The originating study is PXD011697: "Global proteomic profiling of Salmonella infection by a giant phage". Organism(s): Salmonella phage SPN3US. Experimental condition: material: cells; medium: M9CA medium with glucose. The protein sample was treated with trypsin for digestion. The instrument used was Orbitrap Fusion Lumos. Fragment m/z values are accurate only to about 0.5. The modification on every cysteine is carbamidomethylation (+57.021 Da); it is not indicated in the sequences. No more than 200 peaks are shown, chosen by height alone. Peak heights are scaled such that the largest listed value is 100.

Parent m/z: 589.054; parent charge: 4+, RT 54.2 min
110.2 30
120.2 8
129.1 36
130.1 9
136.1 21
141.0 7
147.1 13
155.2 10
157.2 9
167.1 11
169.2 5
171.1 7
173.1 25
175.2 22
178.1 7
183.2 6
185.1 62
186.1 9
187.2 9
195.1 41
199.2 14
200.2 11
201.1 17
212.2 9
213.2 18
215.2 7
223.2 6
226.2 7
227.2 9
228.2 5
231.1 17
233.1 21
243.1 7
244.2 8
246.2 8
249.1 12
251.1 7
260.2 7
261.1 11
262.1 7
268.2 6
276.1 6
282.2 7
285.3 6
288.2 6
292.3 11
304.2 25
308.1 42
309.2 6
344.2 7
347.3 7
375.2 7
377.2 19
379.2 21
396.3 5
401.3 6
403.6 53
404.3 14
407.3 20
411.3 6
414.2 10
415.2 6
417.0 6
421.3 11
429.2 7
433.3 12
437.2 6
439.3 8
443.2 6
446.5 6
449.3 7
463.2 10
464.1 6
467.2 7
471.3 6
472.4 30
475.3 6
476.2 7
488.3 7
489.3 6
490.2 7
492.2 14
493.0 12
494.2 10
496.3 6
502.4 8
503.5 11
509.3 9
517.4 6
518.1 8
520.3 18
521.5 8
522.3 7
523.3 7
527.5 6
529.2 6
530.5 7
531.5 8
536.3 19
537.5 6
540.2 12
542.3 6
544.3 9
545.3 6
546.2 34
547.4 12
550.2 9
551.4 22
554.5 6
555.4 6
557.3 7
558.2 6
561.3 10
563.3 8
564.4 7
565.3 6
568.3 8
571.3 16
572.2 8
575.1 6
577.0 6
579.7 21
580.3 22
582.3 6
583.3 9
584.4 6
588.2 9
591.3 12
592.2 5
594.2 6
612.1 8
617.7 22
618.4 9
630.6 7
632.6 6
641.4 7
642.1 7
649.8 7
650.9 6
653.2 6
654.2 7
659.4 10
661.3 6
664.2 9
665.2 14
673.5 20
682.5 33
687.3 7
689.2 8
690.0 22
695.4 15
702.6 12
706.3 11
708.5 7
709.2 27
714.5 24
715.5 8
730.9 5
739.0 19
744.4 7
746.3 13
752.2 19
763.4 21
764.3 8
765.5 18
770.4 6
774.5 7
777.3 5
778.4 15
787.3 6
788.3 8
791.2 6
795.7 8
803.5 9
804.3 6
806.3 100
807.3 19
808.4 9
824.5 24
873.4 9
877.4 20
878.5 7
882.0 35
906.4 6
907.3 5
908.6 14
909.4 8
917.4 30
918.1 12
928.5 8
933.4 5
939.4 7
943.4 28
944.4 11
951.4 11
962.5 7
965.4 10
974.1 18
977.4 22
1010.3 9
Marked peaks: 175.2 y1 +R, 304.2 y2 +E, 433.3 y3 +E, 546.2 y4 +L, 709.2 y5 +Y, 806.3 y6 +P, 403.6 y6++, 943.4 y7 +H, 682.5 y10++ +EYK, 739.0 y11++ +L, 824.5 y13++ +GN, 882.0 y14++ +N(deam), 917.4 y15++ +A, 974.1 y16++ +L, 213.2 b2 +VI, 407.3 b4 +GH, 520.3 b5 +L, 591.3 b6 +A, 706.3 b7 +N(deam), 763.4 b8 +G, 877.4 b9 +N, 195.1 b2-H2O, 185.1 a2, 110.2 H immonium, 136.1 Y immonium, 547.4 y4 isotope, 592.2 b6 isotope, 764.3 b8 isotope, 807.3 y6 isotope, 878.5 b9 isotope, 944.4 y7 isotope
Proposed peptides:
1. VIGHLAN(deam)GNLEYKHPYLEER	almost certain
Molecular formula: C106H161N29O32
Share of listed intensity explained: 33%
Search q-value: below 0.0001
Order not shown by the fragments: V1-I2, G3-H4, E11-K13